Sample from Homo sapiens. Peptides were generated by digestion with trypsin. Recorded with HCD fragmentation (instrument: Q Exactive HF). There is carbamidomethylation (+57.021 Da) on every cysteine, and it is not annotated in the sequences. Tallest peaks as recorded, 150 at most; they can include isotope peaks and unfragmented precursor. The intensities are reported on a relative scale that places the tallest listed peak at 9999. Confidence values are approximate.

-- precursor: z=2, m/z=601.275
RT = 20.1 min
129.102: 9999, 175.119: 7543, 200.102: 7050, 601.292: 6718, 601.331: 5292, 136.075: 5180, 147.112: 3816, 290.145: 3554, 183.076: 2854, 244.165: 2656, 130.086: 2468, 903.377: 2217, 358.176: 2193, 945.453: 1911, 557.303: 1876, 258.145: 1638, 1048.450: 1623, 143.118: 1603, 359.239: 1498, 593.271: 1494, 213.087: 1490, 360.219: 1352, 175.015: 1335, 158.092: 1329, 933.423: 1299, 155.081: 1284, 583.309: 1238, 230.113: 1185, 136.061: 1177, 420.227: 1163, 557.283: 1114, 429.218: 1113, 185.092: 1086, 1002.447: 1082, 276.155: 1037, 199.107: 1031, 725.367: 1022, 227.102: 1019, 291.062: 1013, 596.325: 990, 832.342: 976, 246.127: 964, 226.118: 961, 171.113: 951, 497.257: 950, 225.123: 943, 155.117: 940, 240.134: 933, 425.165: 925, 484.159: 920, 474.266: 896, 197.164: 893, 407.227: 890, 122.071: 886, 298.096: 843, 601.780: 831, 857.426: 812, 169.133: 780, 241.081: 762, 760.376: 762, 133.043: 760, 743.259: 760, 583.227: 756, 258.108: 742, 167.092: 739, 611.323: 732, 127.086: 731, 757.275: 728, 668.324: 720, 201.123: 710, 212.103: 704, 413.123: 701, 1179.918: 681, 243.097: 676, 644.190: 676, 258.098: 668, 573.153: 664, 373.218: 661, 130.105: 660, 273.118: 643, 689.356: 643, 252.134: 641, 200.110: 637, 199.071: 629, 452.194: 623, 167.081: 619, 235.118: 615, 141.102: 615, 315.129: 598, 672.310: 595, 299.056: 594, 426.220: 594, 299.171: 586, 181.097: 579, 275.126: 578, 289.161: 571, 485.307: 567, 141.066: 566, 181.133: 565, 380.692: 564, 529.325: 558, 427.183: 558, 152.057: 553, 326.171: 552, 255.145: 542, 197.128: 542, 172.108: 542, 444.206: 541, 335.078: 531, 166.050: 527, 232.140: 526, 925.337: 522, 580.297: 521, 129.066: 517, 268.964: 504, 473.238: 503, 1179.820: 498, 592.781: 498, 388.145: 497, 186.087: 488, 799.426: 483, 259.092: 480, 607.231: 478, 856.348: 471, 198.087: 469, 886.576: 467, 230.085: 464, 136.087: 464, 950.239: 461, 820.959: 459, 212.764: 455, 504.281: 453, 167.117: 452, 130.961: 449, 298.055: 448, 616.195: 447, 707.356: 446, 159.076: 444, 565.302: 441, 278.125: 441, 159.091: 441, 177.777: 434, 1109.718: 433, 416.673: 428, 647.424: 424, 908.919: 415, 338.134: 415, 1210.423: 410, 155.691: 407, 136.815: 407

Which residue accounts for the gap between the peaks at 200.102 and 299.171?
The residue mass of valine (V) is 99.068, which matches the gap of 99.069.

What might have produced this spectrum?
AQVACDHCLK
P(correct): 99%
Runners-up: none close

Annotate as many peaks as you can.
147.112 is y1, 420.227 is y3, 557.283 is y4, 672.310 is y5, 832.342 is y6, 416.673 is y6++, 903.377 is y7, 452.194 is y7++, 1002.447 is y8, 200.102 is b2, 299.171 is b3, 129.102 is y1-H2O, 130.086 is y1-NH3, 183.076 is b2-NH3, 172.108 is a2, 133.043 is imm(C(cam)), 130.105 is y1-H2O 13C